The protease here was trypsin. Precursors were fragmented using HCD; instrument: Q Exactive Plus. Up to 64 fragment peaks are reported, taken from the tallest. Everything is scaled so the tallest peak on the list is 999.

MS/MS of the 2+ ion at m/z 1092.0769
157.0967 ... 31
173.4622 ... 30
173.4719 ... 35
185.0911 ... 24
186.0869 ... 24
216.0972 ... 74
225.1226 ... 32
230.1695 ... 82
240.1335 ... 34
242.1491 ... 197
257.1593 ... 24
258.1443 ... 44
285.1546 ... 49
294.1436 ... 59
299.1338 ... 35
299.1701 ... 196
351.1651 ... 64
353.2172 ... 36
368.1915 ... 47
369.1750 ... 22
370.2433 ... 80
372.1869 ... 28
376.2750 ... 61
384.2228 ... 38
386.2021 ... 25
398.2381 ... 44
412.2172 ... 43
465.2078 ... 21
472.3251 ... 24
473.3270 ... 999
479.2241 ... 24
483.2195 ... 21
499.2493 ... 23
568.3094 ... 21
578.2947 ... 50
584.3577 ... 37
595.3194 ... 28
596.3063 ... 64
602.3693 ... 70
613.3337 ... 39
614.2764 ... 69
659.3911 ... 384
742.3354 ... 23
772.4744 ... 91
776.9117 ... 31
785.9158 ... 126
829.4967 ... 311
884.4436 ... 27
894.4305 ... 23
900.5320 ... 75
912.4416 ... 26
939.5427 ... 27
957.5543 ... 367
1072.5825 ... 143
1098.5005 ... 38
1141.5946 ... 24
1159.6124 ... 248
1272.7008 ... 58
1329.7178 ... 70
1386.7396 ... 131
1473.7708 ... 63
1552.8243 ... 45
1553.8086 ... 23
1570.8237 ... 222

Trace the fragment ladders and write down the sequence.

Converting the precursor at m/z 1092.0769 (2+) to neutral mass gives 2182.139 Da.

Series: y; read from: C-terminus; start: water plus a proton (19.018):
y1 376.2750: +357.2572 = K(+229.16)
y2 473.3270: +97.0520 = P
y3 602.3693: +129.0423 = E
y4 659.3911: +57.0218 = G
y5 772.4744: +113.0833 = L/I
y6 829.4967: +57.0223 = G
y7 900.5320: +71.0353 = A
y8 957.5543: +57.0223 = G
y9 1072.5825: +115.0282 = D
y10 1159.6124: +87.0299 = S
y11 1272.7008: +113.0884 = L/I
y12 1329.7178: +57.0170 = G
y13 1386.7396: +57.0218 = G
y14 1473.7708: +87.0312 = S
y15 1570.8237: +97.0529 = P
MH+ minus the last y ion: 612.32 = a stretch that the mass alone does not identify

For the b series, read from the N-terminus and start from a proton (1.007):
b2 242.1491: +241.1418 = tentatively L/I + Q, order unknown
b3 299.1701: +57.0210 = G
b4 398.2381: +99.0680 = V
b6 613.3337: +215.0956 = tentatively N + T, or Q + S, order unknown

Together the steps give {241.1418}GV{215.0956}PSGGLSDGAGLGEPK(tmt), with each open stretch written as its mass. Mass does not tell L from I, so L stands for either.

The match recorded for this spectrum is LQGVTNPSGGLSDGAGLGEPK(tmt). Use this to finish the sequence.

241.1418 Da is LQ, whose residues add up to 241.143.
215.0956 Da is TN, whose residues add up to 215.091.
Calculated mass 2182.143 Da; observed 2182.139 Da.

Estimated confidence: very strong, 99%
Annotation:
y1	376.2750
y2	473.3270
y3	602.3693
y4	659.3911
y5	772.4744
y6	829.4967
y7	900.5320
y8	957.5543
y9	1072.5825
y10	1159.6124
y11	1272.7008
y12	1329.7178
y13	1386.7396
y14	1473.7708
y15	1570.8237
y15++	785.9158
b2	242.1491
b3	299.1701
b4	398.2381
b6	613.3337
y3-H2O	584.3577
y8-H2O	939.5427
y10-H2O	1141.5946
y15-H2O	1552.8243
y15-NH3	1553.8086
y15-H2O++	776.9117
b2-NH3	225.1226
b6-H2O	595.3194
b6-NH3	596.3063
b10-NH3	894.4305
a4	370.2433
int GV	157.0967
int PS	185.0911
int QG	186.0869
int TN	216.0972
int GVT-H2O	240.1335
int GVT	258.1443
int QGV	285.1546
int NPS	299.1338
int GVTN	372.1869
int QGVT	386.2021
int VTNP	412.2172
int PSGGLS	499.2493
tag ion	230.1695